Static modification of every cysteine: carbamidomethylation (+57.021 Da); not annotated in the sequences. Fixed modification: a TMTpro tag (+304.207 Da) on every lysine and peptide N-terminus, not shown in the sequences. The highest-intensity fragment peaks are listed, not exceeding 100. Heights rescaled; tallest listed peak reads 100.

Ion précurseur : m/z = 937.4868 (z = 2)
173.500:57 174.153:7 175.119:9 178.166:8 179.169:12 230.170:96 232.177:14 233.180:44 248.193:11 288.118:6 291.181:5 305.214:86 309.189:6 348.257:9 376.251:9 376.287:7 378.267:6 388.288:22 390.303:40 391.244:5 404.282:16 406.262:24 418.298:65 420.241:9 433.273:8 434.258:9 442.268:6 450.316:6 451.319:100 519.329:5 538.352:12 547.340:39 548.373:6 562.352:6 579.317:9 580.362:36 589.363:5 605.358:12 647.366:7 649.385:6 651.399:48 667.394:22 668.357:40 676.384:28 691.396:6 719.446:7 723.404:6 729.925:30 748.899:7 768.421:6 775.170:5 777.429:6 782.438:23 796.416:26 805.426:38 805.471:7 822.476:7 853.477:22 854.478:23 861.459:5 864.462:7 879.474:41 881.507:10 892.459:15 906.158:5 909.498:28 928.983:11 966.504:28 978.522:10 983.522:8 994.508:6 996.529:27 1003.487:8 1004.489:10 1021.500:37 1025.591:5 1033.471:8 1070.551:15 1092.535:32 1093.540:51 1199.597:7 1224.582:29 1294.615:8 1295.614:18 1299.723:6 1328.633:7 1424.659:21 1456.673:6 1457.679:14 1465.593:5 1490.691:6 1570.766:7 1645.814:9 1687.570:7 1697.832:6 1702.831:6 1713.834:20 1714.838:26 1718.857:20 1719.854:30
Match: IEEESEAMAEK (very strong)
Explained intensity: 38% | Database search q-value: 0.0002 | Protein match: Vacuolar protein sorting 37C (Yeast) (Predicted) (Vps37c, M0R461) | Organism: Rattus norvegicus | Neutral mass: 1872.959 Da | Stretches of unproven order: none
Labelled peaks: SEA internal 288.118; intact tag 305.214; a1 390.303; b1 418.298; y1 451.319; b2 547.340; y2-18 562.352; y2 580.362; y3 651.399; b3 676.384; a4 777.429; y4 782.438; b4 805.426; y5 853.477; y5 M+1 854.478; a5 864.462; b5 892.459; precursor-17(2+) 928.983; b6-18 1003.487; b6 1021.500; b7 1092.535; b9 1294.615; y10 1456.673

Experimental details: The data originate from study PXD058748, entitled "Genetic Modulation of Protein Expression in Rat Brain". The sample derives from Rattus norvegicus. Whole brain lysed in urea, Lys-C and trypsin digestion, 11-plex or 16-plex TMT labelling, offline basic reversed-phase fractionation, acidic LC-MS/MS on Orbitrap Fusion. Experimental condition: material: whole brain. Proteolytic enzyme: trypsin. Fragment spectra were generated by HCD and measured on Orbitrap Fusion.